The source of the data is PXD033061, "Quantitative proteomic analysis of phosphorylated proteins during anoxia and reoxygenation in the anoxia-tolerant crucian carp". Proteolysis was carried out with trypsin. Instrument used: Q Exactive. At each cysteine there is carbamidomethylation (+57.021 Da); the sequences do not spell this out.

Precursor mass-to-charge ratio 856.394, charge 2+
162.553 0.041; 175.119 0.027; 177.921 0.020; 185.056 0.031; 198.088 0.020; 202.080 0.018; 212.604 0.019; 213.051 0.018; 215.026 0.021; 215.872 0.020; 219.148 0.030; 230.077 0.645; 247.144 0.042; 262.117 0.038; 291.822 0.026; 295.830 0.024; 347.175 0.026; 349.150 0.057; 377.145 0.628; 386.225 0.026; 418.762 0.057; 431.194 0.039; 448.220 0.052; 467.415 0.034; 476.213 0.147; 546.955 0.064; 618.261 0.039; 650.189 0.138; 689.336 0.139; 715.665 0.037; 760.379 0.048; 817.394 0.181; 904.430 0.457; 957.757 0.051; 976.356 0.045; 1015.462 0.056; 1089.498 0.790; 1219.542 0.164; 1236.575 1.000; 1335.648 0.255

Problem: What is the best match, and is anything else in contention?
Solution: DNFVFGQSGAGNNWAK - confident

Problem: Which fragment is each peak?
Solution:
- 202.08: a2
- 213.05: b2-NH3
- 219.15: int FV-CO
- 230.08: b2
- 247.14: int FV
- 262.12: int NF
- 349.15: a3
- 377.15: b3
- 448.22: a4
- 476.21: b4
- 689.34: y6
- 760.38: y7
- 817.39: y8
- 904.43: y9
- 1015.46: y10-NH3
- 1089.50: y11
- 1219.54: y12-NH3
- 1236.58: y12
- 1335.65: y13